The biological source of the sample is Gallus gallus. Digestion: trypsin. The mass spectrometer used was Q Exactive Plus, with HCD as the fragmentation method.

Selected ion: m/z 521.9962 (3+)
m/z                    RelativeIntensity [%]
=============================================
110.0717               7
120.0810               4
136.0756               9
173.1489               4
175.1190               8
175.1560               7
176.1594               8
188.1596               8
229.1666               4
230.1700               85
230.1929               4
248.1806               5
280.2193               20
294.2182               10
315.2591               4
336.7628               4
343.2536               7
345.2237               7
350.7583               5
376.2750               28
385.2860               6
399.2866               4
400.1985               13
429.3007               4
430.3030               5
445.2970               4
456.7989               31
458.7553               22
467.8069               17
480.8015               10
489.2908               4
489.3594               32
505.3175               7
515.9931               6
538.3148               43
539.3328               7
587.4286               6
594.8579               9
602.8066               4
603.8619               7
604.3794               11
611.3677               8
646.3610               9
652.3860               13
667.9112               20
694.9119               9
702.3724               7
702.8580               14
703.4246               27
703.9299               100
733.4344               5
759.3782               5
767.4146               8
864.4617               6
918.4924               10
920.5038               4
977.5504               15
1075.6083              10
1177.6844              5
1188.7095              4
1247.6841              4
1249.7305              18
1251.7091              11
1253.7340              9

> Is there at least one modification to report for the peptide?
Yes, this peptide carries a TMT 6/10/11-plex tag on the N-terminus, a TMT 6/10/11-plex tag on K2 and a TMT 6/10/11-plex tag on K7.

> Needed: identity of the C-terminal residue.
Residue: lysine (K).

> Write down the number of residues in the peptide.
7 amino acid residues.

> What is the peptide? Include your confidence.
[TMT6plex]-LK[TMT6plex]MEDIK[TMT6plex], 99%

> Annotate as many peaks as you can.
230.1700: whole tag; 315.2591: a1; 343.2536: b1; 350.7583: b2++; 376.2750: y1; 480.8015: b4++; 489.3594: y2; 515.9931: prec-H2O+++; 538.3148: b5++; 594.8579: b6++; 604.3794: y3; 611.3677: y6++; 733.4344: y4; 864.4617: y5; 1075.6083: b5; 1188.7095: b6

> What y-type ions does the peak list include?
y1, y2, y3, y4, y5 and y6.

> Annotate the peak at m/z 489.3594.
That's y2 at m/z 489.3594, in other words the last 2 residues (IK), charge 1+.

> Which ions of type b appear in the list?
b1, b2, b4, b5 and b6.